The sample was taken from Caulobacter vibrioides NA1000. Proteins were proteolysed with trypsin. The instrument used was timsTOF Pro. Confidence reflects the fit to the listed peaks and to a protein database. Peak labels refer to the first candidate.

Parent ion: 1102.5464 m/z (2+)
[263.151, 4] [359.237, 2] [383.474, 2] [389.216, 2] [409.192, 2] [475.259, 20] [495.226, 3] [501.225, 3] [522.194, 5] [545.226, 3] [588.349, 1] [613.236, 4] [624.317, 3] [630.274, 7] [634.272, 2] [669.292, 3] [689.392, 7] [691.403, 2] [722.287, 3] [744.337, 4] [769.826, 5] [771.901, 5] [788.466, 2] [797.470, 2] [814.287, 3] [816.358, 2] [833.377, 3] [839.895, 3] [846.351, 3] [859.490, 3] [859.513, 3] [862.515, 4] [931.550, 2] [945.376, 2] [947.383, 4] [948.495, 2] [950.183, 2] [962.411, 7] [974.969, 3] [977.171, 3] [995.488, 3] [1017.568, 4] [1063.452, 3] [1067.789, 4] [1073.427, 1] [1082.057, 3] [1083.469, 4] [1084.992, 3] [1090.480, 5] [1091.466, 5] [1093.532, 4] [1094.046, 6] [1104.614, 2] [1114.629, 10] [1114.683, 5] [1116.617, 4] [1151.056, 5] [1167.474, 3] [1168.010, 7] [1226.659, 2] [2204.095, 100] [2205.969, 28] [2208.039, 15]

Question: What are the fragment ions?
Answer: 475.259 is y5 | 588.349 is y6 +I | 689.392 is y7 +T | 788.466 is y8 +V | 859.490 is y9 +A | 1017.568 is y11 +SA | 1114.629 is y12 +P | 389.216 is b3 +QLF | 833.377 is b7 | 962.411 is b8 +E | 1090.480 is b9 +Q | 501.225 is b4-NH3 | 630.274 is b5-NH3 | 945.376 is b8-NH3 | 1073.427 is b9-NH3 | 1093.532 is precursor-H2O++ | 1094.046 is precursor-NH3++ | 2204.095 is precursor

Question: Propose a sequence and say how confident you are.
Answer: QLFEEDAEQPSAAVTIGVGSR
Est. probability: 99%

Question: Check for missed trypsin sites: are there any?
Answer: Zero.

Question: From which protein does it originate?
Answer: Flagellar M-ring protein (fliF, Q04954), residues 137 to 157.